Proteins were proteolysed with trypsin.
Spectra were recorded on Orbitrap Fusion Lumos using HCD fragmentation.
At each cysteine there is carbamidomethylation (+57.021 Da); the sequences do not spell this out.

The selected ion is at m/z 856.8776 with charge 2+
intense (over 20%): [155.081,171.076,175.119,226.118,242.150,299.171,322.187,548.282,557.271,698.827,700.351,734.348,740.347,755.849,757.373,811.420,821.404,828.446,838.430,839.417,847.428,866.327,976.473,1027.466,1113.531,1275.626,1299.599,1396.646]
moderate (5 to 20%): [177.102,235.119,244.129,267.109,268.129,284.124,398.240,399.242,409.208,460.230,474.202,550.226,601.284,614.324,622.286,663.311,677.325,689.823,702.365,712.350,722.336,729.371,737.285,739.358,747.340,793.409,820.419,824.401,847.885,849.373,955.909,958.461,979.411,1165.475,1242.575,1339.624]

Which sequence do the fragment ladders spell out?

The precursor sits at m/z 856.8776 with charge 2+, so the neutral mass is 1711.741 Da.

y-ion ladder, read starting at the C-terminus, from H2O plus a proton (19.018):
y1 175.119: +156.101 = R
y2 322.187: +147.068 = F
y4 548.282: +226.095 = a gap that fits E + P (order open)
y5 677.325: +129.043 = E
y6 734.348: +57.023 = G
y7 847.428: +113.080 = L/I
y8 976.473: +129.045 = E
y9 1113.531: +137.058 = H
y10 1242.575: +129.044 = E
y11 1299.599: +57.024 = G
y12 1396.646: +97.047 = P
Interval from the last y ion to the full peptide (MH+): 316.10 = an unassigned stretch

The b series goes from the N-terminus, and its starting value is a proton (1.007):
b? 737.285: +736.278 = an unassigned stretch
b? 866.327: +129.042 = E
b? 979.411: +113.084 = L/I
b? 1165.475: +186.064 = a gap that fits W, or A + D, or E + G (order open)

The steps fix (316.10 Da)PGEHELGE(226.095 Da)FR, where a mass stands for residues that they leave open. Mass does not tell L from I, so L stands for either.

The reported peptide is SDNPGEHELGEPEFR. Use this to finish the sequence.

- SDN: calculated 316.102, observed 316.10
- PE: calculated 226.095, observed 226.095
Calculated mass 1711.744 Da; observed 1711.741 Da.

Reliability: high, 99%
Peak labels:
y12^2+: 698.827
y9: 1113.531
y7: 847.428
y4: 548.282
y8: 976.473
y6: 734.348
y2: 322.187
y11: 1299.599
y1: 175.119
y9^2+: 557.271
y13^2+: 755.849
int PG: 155.081
y12: 1396.646
b8: 866.327
y12-H2O^2+: 689.823
b11: 1165.475
y10: 1242.575
int PGEHE: 550.226
int PGE: 284.124
int EH: 267.109
b7: 737.285
b9: 979.411
y8-H2O: 958.461
y5: 677.325
int PGEHEL: 663.311
y13-NH3^2+: 747.340